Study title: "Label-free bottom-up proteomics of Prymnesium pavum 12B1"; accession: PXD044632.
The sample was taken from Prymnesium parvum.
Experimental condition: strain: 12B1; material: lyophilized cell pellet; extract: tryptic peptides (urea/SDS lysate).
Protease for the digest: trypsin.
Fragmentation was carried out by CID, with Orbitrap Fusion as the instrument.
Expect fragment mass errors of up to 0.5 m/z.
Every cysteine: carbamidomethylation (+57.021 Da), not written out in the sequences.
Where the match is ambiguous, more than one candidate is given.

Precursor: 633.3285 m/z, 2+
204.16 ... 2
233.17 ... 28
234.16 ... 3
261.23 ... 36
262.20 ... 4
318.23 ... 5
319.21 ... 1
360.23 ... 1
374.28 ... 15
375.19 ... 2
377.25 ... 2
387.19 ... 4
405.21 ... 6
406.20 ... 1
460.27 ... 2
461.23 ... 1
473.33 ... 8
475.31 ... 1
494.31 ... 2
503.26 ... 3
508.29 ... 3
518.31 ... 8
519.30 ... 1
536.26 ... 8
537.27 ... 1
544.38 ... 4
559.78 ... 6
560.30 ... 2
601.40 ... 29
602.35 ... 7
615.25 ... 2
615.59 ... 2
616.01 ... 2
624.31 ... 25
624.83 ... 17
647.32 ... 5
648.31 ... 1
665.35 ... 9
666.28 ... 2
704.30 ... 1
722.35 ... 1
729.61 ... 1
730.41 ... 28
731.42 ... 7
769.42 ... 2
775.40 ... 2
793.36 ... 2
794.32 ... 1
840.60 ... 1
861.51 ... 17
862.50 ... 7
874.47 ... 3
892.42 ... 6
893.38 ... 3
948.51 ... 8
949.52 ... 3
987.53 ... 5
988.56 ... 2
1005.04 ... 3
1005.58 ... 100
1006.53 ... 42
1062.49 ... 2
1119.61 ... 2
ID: FLGSMEGAVLGGK
Match confidence: very high
PTMs: none; Mass error: -4.8 ppm; Explained intensity: 88%; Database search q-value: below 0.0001; Precursor neutral mass: 1264.642 Da; Order not shown by the fragments: L10-G11
Fragment ions: [(204.16, "y2"), (374.28, "y4"), (473.33, "y5"), (544.38, "y6"), (601.40, "y7"), (730.41, "y8"), (861.51, "y9"), (948.51, "y10"), (1005.58, "y11"), (503.26, "y11^2+"), (559.78, "y12^2+"), (318.23, "b3"), (405.21, "b4"), (536.26, "b5"), (665.35, "b6"), (722.35, "b7"), (793.36, "b8"), (892.42, "b9"), (1119.61, "b12"), (387.19, "b4-18"), (518.31, "b5-18"), (647.32, "b6-18"), (874.47, "b9-18"), (233.17, "a2"), (508.29, "a5"), (261.23, "y3 or b2"), (624.31, "precursor-18^2+"), (375.19, "y4 13C"), (406.20, "b4 13C"), (519.30, "b5-18 13C"), (537.27, "b5 13C"), (602.35, "y7 13C"), (648.31, "b6-18 13C"), (666.28, "b6 13C"), (731.42, "y8 13C"), (862.50, "y9 13C"), (893.38, "b9 13C"), (949.52, "y10 13C"), (1006.53, "y11 13C")]